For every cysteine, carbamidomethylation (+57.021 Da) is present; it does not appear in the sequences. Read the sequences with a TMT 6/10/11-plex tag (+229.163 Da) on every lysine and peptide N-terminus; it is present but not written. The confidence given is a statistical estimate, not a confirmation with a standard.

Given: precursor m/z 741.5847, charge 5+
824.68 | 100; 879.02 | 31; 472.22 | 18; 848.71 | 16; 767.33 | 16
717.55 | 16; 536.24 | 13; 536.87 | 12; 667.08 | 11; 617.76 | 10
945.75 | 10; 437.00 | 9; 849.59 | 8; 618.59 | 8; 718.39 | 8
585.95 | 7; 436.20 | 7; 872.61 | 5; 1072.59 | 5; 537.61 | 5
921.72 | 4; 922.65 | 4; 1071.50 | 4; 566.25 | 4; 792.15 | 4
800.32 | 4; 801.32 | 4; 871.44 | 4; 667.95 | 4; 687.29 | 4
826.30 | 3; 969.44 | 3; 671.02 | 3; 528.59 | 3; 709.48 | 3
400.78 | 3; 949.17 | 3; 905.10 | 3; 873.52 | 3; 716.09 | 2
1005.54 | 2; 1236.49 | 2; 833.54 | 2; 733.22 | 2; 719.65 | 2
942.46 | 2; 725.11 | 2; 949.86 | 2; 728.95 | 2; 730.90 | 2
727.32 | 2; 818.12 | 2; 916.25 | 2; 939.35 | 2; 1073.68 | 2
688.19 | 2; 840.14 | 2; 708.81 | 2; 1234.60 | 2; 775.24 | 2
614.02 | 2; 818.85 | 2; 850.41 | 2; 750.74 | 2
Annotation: 472.22 -> y2-NH3 or b7^2+; 848.71 -> y12^2+; 767.33 -> y11^2+; 717.55 -> y10^2+; 536.24 -> b8^2+; 667.08 -> y9^2+; 617.76 -> b9^2+; 1071.50 -> b8; 871.44 -> b6; 687.29 -> b4; 942.46 -> b7; 688.19 -> b4 M+1; 1234.60 -> b9
Suggested sequence: QIDTLAAEYPSVTNYLYVTYNGQEHDIK
Estimated probability: 99%
Calculated mass: 3702.8823 Da
Matched intensity: 27%
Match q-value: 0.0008
Observed mass: 3702.887 Da
Residues the ladder does not order: Q1-T4, L5-A6, P10-L16, Y20-K28

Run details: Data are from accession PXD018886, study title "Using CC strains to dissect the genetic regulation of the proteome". Organism of origin: Mus musculus. Experimental condition: material: liver; strain: Collaborative Cross inbred strains (mixed); mixed: 10 Collaborative Cross mice of both sexes plus pooled reference channel. Proteolysis: trypsin. Instrument: Orbitrap Fusion Lumos, CID. Fragment masses are of low resolution, good to about 0.5 m/z.